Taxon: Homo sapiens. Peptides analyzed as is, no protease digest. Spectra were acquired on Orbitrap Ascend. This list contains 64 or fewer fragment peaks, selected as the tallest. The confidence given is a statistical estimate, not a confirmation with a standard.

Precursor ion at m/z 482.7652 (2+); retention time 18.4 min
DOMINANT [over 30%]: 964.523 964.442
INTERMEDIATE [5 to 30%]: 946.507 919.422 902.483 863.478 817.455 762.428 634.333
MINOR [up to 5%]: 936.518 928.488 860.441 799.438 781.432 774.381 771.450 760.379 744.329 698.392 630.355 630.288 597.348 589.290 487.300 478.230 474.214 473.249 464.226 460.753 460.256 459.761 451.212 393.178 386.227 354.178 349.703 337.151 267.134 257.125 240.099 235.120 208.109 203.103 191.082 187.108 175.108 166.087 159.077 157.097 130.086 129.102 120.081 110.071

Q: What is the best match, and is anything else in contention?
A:
1. TTKRPNTF, near certain

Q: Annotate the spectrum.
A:
mz,ion
120.081,imm F
166.087,y1
175.108,a2
203.103,b2
267.134,y2
349.703,b6^2
478.230,y4
487.300,b4
634.333,y5
698.392,b6
762.428,y6
771.450,a7
781.432,b7-H2O
799.438,b7
863.478,y7
964.523,precursor